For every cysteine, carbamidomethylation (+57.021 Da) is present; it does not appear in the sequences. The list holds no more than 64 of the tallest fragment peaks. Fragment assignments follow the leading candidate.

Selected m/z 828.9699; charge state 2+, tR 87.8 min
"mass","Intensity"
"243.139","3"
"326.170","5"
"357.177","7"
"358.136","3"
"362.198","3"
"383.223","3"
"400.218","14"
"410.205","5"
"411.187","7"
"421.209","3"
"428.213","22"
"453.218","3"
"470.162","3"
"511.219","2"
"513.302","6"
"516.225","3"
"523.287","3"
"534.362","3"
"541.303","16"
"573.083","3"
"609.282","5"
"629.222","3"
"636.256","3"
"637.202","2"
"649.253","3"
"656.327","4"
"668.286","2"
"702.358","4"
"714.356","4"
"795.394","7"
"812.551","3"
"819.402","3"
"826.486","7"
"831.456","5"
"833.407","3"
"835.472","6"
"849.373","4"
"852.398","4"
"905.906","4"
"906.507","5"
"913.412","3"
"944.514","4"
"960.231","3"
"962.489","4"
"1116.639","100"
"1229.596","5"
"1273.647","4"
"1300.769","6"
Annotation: 835.472 is y(7); 906.507 is y(8); 1116.639 is y(10); 1300.769 is y(12); 357.177 is b(4); 428.213 is b(5); 541.303 is b(6); 410.205 is b(5)-H2O; 411.187 is b(5)-NH3; 523.287 is b(6)-H2O; 400.218 is a(5); 513.302 is a(6)
Assignment: N[Deamidated]GALALPLAAIEFVTR
Assignment confidence: likely, 75%
Could also be: something unlisted (long shot, 25%)

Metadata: Taxon: Arabidopsis thaliana. Sample details: extract: IgG bead affinity purification, in-gel tryptic digest. Peptides were produced with trypsin as the protease. MS instrument: maXis.